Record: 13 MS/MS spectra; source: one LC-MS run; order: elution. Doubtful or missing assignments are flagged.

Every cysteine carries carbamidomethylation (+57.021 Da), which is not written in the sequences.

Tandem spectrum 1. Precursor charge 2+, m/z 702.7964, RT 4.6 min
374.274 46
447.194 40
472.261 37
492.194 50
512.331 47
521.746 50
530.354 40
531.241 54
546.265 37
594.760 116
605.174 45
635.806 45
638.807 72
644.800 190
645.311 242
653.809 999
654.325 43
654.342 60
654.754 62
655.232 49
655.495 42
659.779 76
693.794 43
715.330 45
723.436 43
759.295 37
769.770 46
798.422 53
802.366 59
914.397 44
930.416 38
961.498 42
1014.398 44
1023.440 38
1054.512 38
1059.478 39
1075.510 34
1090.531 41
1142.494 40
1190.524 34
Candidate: SEEEQSSSS[Phospho]VKK
Assignment confidence: uncertain
Competing matches: SEEEQSS[Phospho]SSVKK (outside chance); SEEEQSSS[Phospho]SVKK (outside chance)
Protein match: Heterogeneous nuclear ribonucleoproteins C1/C2 (HNRNPC, P07910)
Position in protein: 233-244
Taxon: Homo sapiens
Ion assignments under the best match: 374.27 (y3) | 594.76 (y10++) | 653.81 (precursor-H3PO4++) | 693.79 (precursor-H2O++) | 715.33 (y6) | 802.37 (y7) | 930.42 (y8) | 961.50 (y9-H3PO4) | 1059.48 (y9) | 1090.53 (y10-H3PO4)

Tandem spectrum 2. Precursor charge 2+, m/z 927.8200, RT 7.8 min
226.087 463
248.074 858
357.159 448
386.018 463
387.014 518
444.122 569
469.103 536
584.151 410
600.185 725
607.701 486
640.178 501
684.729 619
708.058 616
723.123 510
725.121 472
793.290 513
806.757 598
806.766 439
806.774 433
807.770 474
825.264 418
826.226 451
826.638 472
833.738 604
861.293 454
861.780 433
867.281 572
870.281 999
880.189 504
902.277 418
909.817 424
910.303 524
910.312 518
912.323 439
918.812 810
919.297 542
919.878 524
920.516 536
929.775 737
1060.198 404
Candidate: NQGGY[Phospho]GGSSSSSSY[Phospho]GSGR
Assignment confidence: outside chance
Competing matches: NQGGY[Phospho]GGSSSSSSYGS[Phospho]GR (outside chance); NQGGY[Phospho]GGSSSSSS[Phospho]YGSGR (outside chance)
Ion assignments under the best match: 600.19 (b5) | 640.18 (b6-NH3) | 793.29 (y7) | 806.77 (y16++) | 861.78 (y17-H2O++) | 870.28 (b9-H2O) | 918.81 (precursor-H2O++) | 919.30 (precursor-NH3++)

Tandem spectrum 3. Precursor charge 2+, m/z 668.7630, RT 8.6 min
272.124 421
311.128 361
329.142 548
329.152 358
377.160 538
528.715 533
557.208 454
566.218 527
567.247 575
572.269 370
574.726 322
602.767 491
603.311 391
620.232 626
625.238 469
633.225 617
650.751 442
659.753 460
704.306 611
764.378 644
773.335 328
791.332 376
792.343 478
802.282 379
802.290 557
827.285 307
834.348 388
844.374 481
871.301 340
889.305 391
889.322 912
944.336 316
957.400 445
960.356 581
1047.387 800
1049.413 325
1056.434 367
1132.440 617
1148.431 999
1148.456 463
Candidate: STTSASTS[Phospho]EEEK
Assignment confidence: probable
Competing matches: STTSAST[Phospho]SEEEK (outside chance)
Modified residues: phosphorylation on S8
Protein match: NF-kappa-B-activating protein (NKAP, Q8N5F7)
Position in protein: 171-182
Taxon: Homo sapiens
Order not shown by the fragments: T7-K12
Ion assignments under the best match: 272.12 (b3-H2O) | 377.16 (b4) | 566.22 (y10-NH3++) | 574.73 (y10++) | 625.24 (y11++) | 659.75 (precursor-H2O++) | 704.31 (y6-H3PO4) | 791.33 (y7-H3PO4) | 802.29 (y6) | 834.35 (b9-H3PO4) | 871.30 (y7-H2O) | 889.32 (y7) | 960.36 (y8) | 1047.39 (y9) | 1148.43 (y10)

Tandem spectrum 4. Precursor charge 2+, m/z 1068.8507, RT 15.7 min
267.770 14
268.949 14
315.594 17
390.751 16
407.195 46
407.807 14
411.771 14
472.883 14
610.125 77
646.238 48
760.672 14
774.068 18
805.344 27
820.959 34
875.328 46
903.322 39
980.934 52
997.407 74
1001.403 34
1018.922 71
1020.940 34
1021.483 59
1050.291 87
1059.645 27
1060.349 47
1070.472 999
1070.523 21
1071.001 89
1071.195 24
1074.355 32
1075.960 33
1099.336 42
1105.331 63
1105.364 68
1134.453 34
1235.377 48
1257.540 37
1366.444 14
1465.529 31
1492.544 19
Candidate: GAEEEEEEEDDDS[Phospho]GEEMK
Assignment confidence: uncertain
Ion assignments: 407.20 (y3) | 875.33 (a8) | 903.32 (b8) | 1060.35 (precursor-NH3++) | 1105.33 (y9)

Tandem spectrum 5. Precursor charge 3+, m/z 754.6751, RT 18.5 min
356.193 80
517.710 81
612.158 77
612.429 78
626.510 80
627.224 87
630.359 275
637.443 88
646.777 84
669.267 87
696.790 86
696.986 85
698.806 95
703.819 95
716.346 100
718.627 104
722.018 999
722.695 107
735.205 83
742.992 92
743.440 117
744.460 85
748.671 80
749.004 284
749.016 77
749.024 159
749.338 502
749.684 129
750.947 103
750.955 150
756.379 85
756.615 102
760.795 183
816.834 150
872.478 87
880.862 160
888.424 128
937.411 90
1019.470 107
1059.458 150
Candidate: RVTQHES[Phospho]DNENEIQIQNK
Assignment confidence: favoured
Competing matches: RVT[Phospho]QHESDNENEIQIQNK (outside chance)
Protein match: Zinc finger MYM-type protein 4 (ZMYM4, Q5VZL5)
Position in protein: 116-133
Taxon: Homo sapiens
Ion assignments under the best match: 356.19 (int IQN) | 630.36 (y5) | 646.78 (b11-H3PO4++) | 722.02 (precursor-H3PO4+++) | 743.44 (y6) | 748.67 (precursor-H2O+++) | 749.00 (precursor-NH3+++) | 749.34 (precursor-NH3+++ M+1) | 816.83 (b13++) | 872.48 (y7) | 880.86 (b14++) | 888.42 (b15-H3PO4++) | 937.41 (b15++)

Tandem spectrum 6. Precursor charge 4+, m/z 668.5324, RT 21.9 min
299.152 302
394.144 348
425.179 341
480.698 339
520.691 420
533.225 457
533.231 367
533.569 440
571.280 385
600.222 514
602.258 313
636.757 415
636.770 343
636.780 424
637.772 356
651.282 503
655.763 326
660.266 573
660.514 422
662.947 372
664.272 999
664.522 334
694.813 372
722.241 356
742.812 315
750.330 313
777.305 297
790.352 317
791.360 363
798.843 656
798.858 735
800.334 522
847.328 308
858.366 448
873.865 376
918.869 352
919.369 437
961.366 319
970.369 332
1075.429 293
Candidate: Y[Phospho]RTTSSANNPNLMYQDECDRR
Assignment confidence: favoured
Competing matches: YRTTS[Phospho]SANNPNLMYQDECDRR (outside chance); YRTTSS[Phospho]ANNPNLMYQDECDRR (outside chance)
Protein match: Probable ATP-dependent RNA helicase DDX17 (DDX17, Q92841)
Position in protein: 567-587
Taxon: Homo sapiens
Ion assignments under the best match: 480.70 (y7-H2O++) | 636.76 (y9++) | 664.27 (precursor-NH3++++) | 664.52 (precursor-NH3++++ M+1) | 750.33 (y11++) | 798.84 (y12++) | 847.33 (b7) | 961.37 (b8) | 1075.43 (b9)

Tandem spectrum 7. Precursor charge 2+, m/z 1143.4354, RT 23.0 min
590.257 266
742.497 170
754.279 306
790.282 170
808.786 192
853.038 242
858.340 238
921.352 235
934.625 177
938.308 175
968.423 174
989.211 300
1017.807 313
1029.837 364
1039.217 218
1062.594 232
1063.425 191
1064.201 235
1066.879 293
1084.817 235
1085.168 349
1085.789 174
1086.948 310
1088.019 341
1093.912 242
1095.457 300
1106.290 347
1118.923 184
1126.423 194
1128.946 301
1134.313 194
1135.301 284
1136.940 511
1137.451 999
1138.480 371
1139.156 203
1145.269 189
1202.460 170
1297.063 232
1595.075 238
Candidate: NM[Oxidation]GGPYGGGNYGPGGSGGSGGY[Phospho]GGR
Assignment confidence: outside chance
Competing matches: NM[Oxidation]GGPYGGGNYGPGGSGGS[Phospho]GGYGGR (outside chance); NM[Oxidation]GGPYGGGNYGPGGS[Phospho]GGSGGYGGR (outside chance)
Ion assignments under the best match: 790.28 (y8) | 921.35 (b10) | 1202.46 (y14)

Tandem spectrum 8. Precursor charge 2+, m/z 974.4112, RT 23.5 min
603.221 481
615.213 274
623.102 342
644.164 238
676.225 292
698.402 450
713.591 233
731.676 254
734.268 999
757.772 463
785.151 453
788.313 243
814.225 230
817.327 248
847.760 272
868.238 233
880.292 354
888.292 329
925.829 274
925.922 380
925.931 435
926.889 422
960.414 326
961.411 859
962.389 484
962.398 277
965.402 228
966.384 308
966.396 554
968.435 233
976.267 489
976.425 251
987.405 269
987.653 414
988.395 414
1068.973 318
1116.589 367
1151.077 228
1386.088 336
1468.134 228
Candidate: MEEESGAPGVPS[Phospho]GNGAPGPK
Assignment confidence: uncertain
Ion assignments: 734.27 (b7) | 961.41 (y10) | 965.40 (precursor-H2O++) | 987.41 (b10) | 1116.59 (y13-H3PO4)

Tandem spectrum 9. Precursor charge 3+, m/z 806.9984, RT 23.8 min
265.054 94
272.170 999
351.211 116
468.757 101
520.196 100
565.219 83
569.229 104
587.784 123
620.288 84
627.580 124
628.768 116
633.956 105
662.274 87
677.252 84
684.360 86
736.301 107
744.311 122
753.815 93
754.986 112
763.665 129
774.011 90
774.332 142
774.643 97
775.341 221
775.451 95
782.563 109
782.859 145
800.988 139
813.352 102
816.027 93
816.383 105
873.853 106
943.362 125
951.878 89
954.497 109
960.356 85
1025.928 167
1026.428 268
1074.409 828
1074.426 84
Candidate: MPTQSEEEKLS[Phospho]PS[Phospho]PTTEDPR
Assignment confidence: uncertain
Competing matches: MPTQSEEEKLS[Phospho]PSPTT[Phospho]EDPR (outside chance)
Ion assignments under the best match: 272.17 (y2) | 662.27 (b11-NH3++) | 744.31 (y12++) | 753.82 (b13-H3PO4++) | 774.33 (precursor-H3PO4+++) | 800.99 (precursor-H2O+++) | 943.36 (b16-H2O++) | 1074.41 (b18++)

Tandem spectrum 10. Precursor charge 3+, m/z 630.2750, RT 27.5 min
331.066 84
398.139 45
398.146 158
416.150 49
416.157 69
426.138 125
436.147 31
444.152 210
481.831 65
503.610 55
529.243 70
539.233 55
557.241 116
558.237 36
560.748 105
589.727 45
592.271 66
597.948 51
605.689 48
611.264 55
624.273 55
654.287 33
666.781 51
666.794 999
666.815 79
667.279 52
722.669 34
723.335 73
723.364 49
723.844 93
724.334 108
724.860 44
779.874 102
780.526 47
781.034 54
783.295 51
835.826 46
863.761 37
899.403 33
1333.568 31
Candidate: Y[Phospho]SLIPDEEEEKEEAK
Assignment confidence: probable
Modified residues: phosphorylation on Y1
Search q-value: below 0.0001
Protein match: Zinc finger CCHC domain-containing protein 17 (ZCCHC17, Q9NP64)
Position in protein: 155-169
Taxon: Homo sapiens
Order not shown by the fragments: Y1-S2, E7-K15
Ion assignments: 331.07 (b2) | 416.16 (a3) | 426.14 (b3-H2O) | 444.15 (b3) | 529.24 (a4) | 539.23 (b4-H2O) | 557.24 (b4) | 560.75 (y9++) | 624.27 (precursor-H2O+++) | 654.29 (b5) | 666.79 (y11++) | 723.34 (y12++) | 779.87 (y13++)

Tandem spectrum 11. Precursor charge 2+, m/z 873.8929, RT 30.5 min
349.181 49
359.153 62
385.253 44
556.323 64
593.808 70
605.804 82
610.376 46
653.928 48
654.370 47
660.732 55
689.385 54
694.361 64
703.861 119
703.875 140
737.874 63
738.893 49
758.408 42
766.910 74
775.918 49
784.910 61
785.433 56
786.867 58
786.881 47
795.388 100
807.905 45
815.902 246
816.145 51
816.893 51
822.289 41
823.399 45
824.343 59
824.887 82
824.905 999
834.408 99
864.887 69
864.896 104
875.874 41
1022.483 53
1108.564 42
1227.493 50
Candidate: SSS[Phospho]PVTELASRS[Phospho]PIR
Assignment confidence: uncertain
Competing matches: SSSPVT[Phospho]ELASRS[Phospho]PIR (outside chance); SSSPVTELAS[Phospho]RS[Phospho]PIR (outside chance); SSS[Phospho]PVTELAS[Phospho]RSPIR (outside chance)
Protein match: Serine/arginine repetitive matrix protein 2 (SRRM2, Q9UQ35)
Position in protein: 1101-1115
Taxon: Homo sapiens
Ion assignments under the best match: 385.25 (y3) | 556.32 (y10-H3PO4++) | 610.38 (y5-H3PO4) | 654.37 (y12-H3PO4++) | 694.36 (y12-H2O++) | 737.87 (y13-H3PO4++) | 786.87 (y13++) | 795.39 (y6) | 824.91 (precursor-H3PO4++) | 864.89 (precursor-H2O++) | 1108.56 (y9)

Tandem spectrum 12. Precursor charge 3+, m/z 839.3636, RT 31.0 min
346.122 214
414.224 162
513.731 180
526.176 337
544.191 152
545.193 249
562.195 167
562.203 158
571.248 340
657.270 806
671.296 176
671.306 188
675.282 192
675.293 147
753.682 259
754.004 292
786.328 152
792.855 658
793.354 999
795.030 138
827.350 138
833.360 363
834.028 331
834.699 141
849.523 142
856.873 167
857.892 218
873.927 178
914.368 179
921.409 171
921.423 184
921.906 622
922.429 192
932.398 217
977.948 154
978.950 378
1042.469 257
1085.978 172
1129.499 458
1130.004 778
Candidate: EESSELEQPFAQDTSS[Phospho]VGPDRK
Assignment confidence: uncertain
Competing matches: EESSELEQPFAQDTS[Phospho]SVGPDRK (outside chance); EESSELEQPFAQDT[Phospho]SSVGPDRK (outside chance)
Ion assignments under the best match: 346.12 (b3) | 414.22 (y8-H3PO4++) | 513.73 (y9++) | 544.19 (b5-H2O) | 562.20 (b5) | 571.25 (y10++) | 657.27 (b6-H2O) | 675.28 (b6) | 786.33 (b7-H2O) | 792.86 (y14++) | 793.35 (y14++ M+1) | 833.36 (precursor-H2O+++) | 856.87 (y15++) | 914.37 (b8-H2O) | 921.41 (y16++) | 932.40 (b8) | 977.95 (y17++) | 1042.47 (y18++) | 1085.98 (y19++) | 1129.50 (y20++) | 1130.00 (y20++ M+1)

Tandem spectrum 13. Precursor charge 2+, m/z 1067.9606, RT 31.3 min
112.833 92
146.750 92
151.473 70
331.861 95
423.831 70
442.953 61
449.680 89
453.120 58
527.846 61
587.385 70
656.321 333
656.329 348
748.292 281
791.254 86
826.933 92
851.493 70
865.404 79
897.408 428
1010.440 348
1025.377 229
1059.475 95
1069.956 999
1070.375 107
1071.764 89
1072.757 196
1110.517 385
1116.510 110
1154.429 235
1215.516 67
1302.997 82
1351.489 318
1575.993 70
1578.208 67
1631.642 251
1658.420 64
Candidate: DKPSVEPVEEYDY[Phospho]EDLK
Assignment confidence: uncertain
Competing matches: DKPSVEPVEEY[Phospho]DYEDLK (uncertain)
Protein match: HBS1-like protein (HBS1L, Q9Y450)
Position in protein: 46-62
Taxon: Homo sapiens
Ion assignments under the best match: 656.32 (b6) | 1010.44 (y16++) | 1025.38 (y7) | 1110.52 (b10) | 1154.43 (y8) | 1631.64 (b13)

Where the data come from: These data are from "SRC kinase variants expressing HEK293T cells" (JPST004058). Taxonomy: Homo sapiens. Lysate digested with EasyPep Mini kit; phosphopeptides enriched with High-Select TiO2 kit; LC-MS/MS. Experimental condition: strain: HEK293T; material: cell lysate; extract: TiO2 phosphopeptide enrichment. Digestion enzyme: trypsin.